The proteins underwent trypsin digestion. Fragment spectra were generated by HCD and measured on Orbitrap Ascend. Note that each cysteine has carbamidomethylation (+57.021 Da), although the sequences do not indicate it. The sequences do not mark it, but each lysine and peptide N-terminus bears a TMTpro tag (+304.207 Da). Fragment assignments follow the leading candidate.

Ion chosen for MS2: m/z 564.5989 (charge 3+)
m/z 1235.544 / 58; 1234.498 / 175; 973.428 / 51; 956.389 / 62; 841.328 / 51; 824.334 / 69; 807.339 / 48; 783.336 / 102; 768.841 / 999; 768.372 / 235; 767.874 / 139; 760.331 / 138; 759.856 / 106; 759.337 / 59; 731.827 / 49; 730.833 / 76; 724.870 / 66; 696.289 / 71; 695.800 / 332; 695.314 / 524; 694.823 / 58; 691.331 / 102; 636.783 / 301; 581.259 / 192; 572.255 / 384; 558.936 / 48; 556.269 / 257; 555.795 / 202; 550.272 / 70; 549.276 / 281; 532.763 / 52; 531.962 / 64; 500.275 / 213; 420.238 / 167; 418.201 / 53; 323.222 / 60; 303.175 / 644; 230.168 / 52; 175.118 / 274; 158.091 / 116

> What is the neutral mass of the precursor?
M = (m/z − 1.00728) × 3 = 1690.775 Da.

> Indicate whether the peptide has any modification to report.
The answer is no.

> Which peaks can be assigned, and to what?
- y1 +R, 175.118
- y3 +AG, 303.175
- y4 +D, 418.201
- y5 +Y, 581.259
- y6 +D, 696.289
- y7 +Q, 824.334
- y9(2+) +YR, 572.255
- y10(2+) +E, 636.783
- b1 +D, 420.238
- b2 +E, 549.276
- b6(2+), 556.269
- b8(2+) +YD, 695.314
- b9(2+) +A, 730.833
- b10(2+) +G, 759.337
- y1-NH3, 158.091
- y7-NH3, 807.339
- precursor-NH3(3+), 558.936

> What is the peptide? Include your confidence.
#1 DEYRQDYDAGR | 0.99

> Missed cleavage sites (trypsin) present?
The count is 1, after R4.